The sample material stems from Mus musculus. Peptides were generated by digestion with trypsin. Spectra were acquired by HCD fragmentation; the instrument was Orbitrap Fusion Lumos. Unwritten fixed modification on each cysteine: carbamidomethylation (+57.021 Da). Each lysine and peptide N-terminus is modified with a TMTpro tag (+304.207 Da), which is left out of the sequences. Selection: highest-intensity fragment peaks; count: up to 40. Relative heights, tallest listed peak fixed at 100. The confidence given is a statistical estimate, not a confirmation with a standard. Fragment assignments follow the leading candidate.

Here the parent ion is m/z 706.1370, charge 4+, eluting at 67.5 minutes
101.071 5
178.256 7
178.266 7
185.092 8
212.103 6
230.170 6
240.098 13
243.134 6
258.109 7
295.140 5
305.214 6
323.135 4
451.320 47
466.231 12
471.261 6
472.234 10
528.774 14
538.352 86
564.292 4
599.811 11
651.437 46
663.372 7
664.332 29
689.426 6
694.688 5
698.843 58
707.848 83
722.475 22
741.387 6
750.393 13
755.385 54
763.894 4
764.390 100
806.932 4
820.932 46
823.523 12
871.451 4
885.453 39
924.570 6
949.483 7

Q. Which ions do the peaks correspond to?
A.
* 451.320 = y_1 +K
* 538.352 = y_2 +S
* 651.437 = y_3 +L
* 722.475 = y_4 +A
* 823.523 = y_5 +T
* 924.570 = y_6 +T
* 689.426 = b_3 +LRD
* 471.261 = b_5++ +HD
* 528.774 = b_6++ +D
* 564.292 = b_7++ +A
* 599.811 = b_8++ +A
* 664.332 = b_9++ +E
* 707.848 = b_10++ +S
* 472.234 = b_10+++
* 764.390 = b_11++ +L
* 820.932 = b_12++ +I
* 885.453 = b_13++ +E
* 949.483 = b_14++ +Q
* 698.843 = b_10-H2O++
* 755.385 = b_11-H2O++
* 240.098 = EQ-H2O internal
* 243.134 = IE internal
* 258.109 = EQ internal
* 101.071 = imm Q
* 305.214 = intact tag

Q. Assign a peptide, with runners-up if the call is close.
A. LRDHDDAAESLIEQTTALSK
Probability correct: 0.99

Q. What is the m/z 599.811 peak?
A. The peak at m/z 599.811 comes from b_8++, that is, the first 8 residues (LRDHDDAA), charge 2+.